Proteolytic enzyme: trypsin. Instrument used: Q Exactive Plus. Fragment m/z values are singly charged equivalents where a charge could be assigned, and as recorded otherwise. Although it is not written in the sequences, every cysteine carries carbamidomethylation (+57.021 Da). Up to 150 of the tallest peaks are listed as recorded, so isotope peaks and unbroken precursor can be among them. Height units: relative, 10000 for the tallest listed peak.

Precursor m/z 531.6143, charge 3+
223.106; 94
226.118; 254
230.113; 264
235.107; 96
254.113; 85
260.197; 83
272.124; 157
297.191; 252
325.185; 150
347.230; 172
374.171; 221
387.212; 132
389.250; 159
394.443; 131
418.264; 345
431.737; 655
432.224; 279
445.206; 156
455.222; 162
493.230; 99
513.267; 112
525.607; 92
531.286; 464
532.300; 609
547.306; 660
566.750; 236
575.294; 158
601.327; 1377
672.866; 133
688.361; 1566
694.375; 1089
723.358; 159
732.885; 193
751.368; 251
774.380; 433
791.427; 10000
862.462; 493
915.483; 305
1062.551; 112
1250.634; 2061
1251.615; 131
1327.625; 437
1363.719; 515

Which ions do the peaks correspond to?
b3 (230.113) | b4-18 (325.185) | y3 (389.250) | int PDNK (455.222) | b6-18 (513.267) | prec-18(3+) (525.607) | y10(2+) (575.294) | y5 (601.327) | y6 (688.361) | y13(2+) (732.885) | b8-18 (774.380) | y8 (915.483) | y9 (1062.551) | y11 (1250.634) | y12 (1363.719)

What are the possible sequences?
  GATITSFNISPDNKK: 0.99